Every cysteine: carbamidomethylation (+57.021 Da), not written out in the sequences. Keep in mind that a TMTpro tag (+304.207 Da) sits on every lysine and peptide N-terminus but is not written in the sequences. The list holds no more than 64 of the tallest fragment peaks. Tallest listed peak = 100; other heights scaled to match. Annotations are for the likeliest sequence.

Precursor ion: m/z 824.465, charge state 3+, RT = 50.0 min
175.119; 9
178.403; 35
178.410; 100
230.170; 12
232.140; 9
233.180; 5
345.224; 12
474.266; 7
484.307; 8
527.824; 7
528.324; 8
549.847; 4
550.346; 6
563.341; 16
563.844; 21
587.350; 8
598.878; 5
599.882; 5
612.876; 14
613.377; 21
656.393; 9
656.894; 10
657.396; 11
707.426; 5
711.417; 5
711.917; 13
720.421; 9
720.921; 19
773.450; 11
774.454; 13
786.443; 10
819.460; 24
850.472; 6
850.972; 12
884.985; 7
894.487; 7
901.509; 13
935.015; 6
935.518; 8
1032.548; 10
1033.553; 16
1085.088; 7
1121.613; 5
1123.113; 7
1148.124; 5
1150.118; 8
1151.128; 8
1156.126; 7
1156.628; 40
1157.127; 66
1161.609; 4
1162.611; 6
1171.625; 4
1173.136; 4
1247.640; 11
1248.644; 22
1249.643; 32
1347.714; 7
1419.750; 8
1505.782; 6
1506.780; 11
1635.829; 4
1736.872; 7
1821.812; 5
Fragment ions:
175.119,y1 +R
232.140,y2 +G
345.224,y3 +L
474.266,y4 +E
587.350,y5 +I
773.450,y7 +SV
901.509,y8 +Q
1032.548,y9 +M
1247.640,y11 +SQ
484.307,b3²⁺ +KTE
527.824,b4²⁺ +S
563.341,b5²⁺ +A
612.876,b6²⁺ +V
656.393,b7²⁺ +S
720.421,b8²⁺ +Q
711.417,b8-H2O²⁺
528.324,b4²⁺ iso1
563.844,b5²⁺ iso1
656.894,b7²⁺ iso1
657.396,b7²⁺ iso2
Best candidate: KTESAVSQMQSVIELGR (confidence 0.99)
Formula: C93[13C]14H185N25[15N]4O34S; Bond coverage: 13 of 16; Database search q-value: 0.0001; Organism: Homo sapiens; Residues whose order the peaks leave open: K1-E3, S11-V12

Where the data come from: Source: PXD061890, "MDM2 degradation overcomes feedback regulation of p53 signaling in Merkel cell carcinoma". The sample was taken from Homo sapiens. Digest: trypsin. How were the spectra acquired? On Orbitrap Fusion Lumos, using HCD.